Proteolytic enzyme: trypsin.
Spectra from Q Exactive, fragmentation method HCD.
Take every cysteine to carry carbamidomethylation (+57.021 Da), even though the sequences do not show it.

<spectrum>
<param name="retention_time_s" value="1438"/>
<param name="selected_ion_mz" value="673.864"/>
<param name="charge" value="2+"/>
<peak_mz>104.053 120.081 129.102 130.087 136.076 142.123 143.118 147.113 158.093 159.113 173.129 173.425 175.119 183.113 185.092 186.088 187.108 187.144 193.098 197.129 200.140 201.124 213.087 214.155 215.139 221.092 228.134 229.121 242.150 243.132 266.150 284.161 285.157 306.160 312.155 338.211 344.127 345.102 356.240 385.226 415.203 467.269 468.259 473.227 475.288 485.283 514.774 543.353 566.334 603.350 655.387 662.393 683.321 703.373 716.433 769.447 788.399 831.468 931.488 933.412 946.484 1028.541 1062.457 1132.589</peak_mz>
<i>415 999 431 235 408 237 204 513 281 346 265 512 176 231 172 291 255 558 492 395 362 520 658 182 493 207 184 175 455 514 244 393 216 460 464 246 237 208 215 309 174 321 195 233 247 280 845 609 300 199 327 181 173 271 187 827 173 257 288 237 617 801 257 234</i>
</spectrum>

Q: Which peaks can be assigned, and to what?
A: 147.113 (y1) | 475.288 (y4) | 603.350 (y5) | 716.433 (y6) | 831.468 (y7) | 946.484 (y8) | 1132.589 (y10) | 215.139 (b2) | 129.102 (y1-H2O) | 130.087 (y1-NH3) | 1028.541 (y9-NH3) | 514.774 (y9-NH3²⁺) | 197.129 (b2-H2O) | 284.161 (b3-H2O) | 187.144 (a2)

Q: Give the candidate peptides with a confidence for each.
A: LTSVDDIQNLTK
Probability: 0.99
Probable second peptide in the scan: NAVESYVYDMR (2+), giving 175.119 (y1) | 186.088 (b2) | 285.157 (b3) | 306.160 (y2) | 683.321 (y5) | 933.412 (y7) | 1062.457 (y8)